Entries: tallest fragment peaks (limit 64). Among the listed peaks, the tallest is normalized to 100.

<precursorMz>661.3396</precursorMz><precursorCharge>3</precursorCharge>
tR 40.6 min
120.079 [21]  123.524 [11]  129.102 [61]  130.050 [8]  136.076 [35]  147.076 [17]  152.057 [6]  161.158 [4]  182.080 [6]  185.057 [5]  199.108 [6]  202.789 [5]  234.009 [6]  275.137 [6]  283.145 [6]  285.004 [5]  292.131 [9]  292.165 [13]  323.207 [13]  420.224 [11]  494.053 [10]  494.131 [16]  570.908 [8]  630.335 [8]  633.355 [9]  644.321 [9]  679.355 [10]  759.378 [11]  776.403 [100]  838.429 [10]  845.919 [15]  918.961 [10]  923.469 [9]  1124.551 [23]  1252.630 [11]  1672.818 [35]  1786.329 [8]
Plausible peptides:
1. YKQYFKSNFPARAAYQ (confidence 0.99)
PTMs: none | Calculated mass: 1980.9846 Da | Error: +6.2 ppm | Protein match: 2-iminobutanoate/2-iminopropanoate deaminase (RIDA, P52758) | Location: 96-111 | Measured neutral mass: 1980.997 Da | Order not fixed by the main ion series: Y1-K2, Y4-F5, S7-N8, A11-Y15
Ions assigned: 120.079 [imm F], 130.050 [y1-NH3], 136.076 [imm Y], 147.076 [y1], 275.137 [b2-NH3], 283.145 [b4-H2O++], 292.131 [y2-H2O], 292.165 [b2], 420.224 [b3], 630.335 [int(PARAAY)], 679.355 [y6], 759.378 [y7-NH3], 776.403 [y7], 845.919 [y14++], 923.469 [y8], 1124.551 [y10], 1252.630 [y11], 1672.818 [y14-H2O]

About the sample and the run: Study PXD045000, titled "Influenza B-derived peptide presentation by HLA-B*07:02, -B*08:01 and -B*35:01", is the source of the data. Organism(s): Homo sapiens. The peptides went into the measurement without being digested by a protease. The experiment used Q Exactive as its mass spectrometer.